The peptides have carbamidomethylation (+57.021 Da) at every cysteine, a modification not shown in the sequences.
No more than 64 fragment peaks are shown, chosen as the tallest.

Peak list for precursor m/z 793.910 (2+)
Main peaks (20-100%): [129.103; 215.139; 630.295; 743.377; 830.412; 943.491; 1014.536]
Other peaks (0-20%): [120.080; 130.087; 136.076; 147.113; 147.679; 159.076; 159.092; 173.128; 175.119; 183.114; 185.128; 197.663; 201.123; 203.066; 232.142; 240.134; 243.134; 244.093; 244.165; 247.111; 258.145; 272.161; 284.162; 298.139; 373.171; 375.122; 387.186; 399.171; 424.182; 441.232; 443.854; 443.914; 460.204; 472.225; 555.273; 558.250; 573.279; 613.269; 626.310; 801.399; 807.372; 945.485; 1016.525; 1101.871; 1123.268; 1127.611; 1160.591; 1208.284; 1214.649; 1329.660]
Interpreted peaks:
  175.12 y1+ +R
  232.14 y2+ +G
  472.23 y4+ +SH[+15.9949]
  630.30 y6+ +GT
  743.38 y7+ +I
  830.41 y8+ +S
  943.49 y9+ +I
  1127.61 y11+ +LA
  1214.65 y12+ +S
  1329.66 y13+ +D
  159.08 b2+ +TG
  258.15 b3+ +V
  373.17 b4+ +D
  460.20 b5+ +S
  1014.54 b11+
  613.27 y6-NH3+
  240.13 b3-H2O+
  555.27 b6-H2O+
  626.31 b7-H2O+
  173.13 internal SL-CO
  183.11 internal SL-H2O
  185.13 internal LA
  201.12 internal SL
  203.07 internal DS
  272.16 internal SLA
  387.19 internal DSLA
Rank 1: TGVDSLAISIGTSH[+15.9949]GR, probability 0.70
Measured neutral mass: 1585.805 Da

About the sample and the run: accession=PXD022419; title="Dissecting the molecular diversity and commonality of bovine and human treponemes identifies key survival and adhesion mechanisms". Sample details: material: cell pellet. Proteolytic enzyme: trypsin. Source instrument: Q Exactive.